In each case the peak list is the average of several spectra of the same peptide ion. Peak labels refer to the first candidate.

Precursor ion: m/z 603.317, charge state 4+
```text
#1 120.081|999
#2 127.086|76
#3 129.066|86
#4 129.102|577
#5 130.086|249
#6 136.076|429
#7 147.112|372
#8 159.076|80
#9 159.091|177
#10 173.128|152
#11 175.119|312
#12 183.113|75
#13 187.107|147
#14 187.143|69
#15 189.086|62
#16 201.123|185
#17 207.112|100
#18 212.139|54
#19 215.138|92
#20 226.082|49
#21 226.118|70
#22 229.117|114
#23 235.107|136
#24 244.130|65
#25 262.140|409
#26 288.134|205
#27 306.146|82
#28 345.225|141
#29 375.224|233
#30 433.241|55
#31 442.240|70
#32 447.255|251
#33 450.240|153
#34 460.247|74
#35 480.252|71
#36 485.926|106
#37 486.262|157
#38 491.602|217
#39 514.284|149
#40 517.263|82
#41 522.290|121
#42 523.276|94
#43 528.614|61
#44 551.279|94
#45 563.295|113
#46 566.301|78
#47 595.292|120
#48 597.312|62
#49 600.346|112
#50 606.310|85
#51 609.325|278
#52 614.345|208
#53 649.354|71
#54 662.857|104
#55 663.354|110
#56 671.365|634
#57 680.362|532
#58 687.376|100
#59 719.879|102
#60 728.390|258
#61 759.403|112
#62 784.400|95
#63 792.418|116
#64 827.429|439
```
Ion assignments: y1 +K at 147.112 | y2 +D at 262.140 | y3 +I at 375.224 | y4 +F at 522.290 | y5 +S at 609.325 | y6 +A at 680.362 | y7 +F at 827.429 | b7^2+ at 450.240 | b8^2+ +K at 514.284 | b10^2+ +SL at 614.345 | b11^2+ +N at 671.365 | b12^2+ +N at 728.390 | b12^3+ at 485.926 | b13^2+ +Q at 792.418 | b13^3+ at 528.614 | y1-H2O at 129.102 | y1-NH3 at 130.086 | y2-H2O at 244.130 | b11-NH3^2+ at 662.857 | b12-NH3^2+ at 719.879 | int(AS) at 159.076 | int(SL-CO) at 173.128 | int(SL-H2O) at 183.113 | int(SL) at 201.123 | int(SF-CO) at 207.112 | int(ID) at 229.117 | int(SF) at 235.107 | int(FAS-H2O) at 288.134 | int(FAS) at 306.146 | imm F at 120.081 | b12^3+ 13C at 486.262 | b11-NH3^2+ 13C at 663.354
Putative peptide: SREREQIKSLNNQFASFIDK - 0.99
Modified residues: none | Elemental formula: C104H168N32O34 | Monoisotopic mass: 2409.2401 Da | Matched intensity: 67% | Cleavages seen: 12 of 19 | Source protein: Keratin, type II cytoskeletal 1 (KRT1, P04264) | Protein positions: 178-197

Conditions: Material from Homo sapiens was analysed. Peptides were fragmented with HCD.